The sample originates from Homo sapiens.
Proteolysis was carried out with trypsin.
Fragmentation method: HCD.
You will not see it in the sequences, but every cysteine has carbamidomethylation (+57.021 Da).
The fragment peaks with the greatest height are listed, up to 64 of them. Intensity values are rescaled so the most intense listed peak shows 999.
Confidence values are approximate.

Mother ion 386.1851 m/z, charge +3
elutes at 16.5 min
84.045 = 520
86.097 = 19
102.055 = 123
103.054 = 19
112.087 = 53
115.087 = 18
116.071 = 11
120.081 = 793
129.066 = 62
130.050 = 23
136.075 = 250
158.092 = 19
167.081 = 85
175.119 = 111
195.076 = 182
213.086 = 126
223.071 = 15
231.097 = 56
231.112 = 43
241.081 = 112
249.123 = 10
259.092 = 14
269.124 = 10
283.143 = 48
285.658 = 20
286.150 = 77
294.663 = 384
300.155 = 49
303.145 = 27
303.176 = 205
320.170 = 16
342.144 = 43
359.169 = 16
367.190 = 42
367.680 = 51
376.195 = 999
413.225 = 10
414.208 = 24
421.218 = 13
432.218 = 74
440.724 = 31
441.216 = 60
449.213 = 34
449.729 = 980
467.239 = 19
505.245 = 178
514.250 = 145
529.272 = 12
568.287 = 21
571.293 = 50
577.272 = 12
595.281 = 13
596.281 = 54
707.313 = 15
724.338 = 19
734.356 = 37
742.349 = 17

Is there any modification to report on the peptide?
No.

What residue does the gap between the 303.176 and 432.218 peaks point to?
A gap of 129.042 fits glutamate (E), residue mass 129.043.

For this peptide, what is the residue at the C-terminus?
Arginine, R.

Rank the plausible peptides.
EEFYREQR - 99%

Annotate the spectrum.
- y1, 175.12
- y2, 303.18
- y3, 432.22
- y4++, 294.66
- y5++, 376.20
- y6++, 449.73
- y6+++, 300.16
- y7++, 514.25
- b2, 259.09
- y1-NH3, 158.09
- y2-NH3, 286.15
- y3-H2O, 414.21
- y4-NH3, 571.29
- y4-H2O++, 285.66
- y5-NH3, 734.36
- y5-H2O++, 367.19
- y5-NH3++, 367.68
- y6-H2O++, 440.72
- y6-NH3++, 441.22
- y7-H2O++, 505.25
- b2-H2O, 241.08
- b5-H2O, 707.31
- a1, 102.06
- a2, 231.10
- int YR, 320.17
- int YRE, 449.21
- int FYR, 467.24
- int YREQ, 577.27
- int EFYR, 596.28
- E-H2O immonium, 84.05
- R-NH3 immonium, 112.09
- F immonium, 120.08
- Y immonium, 136.08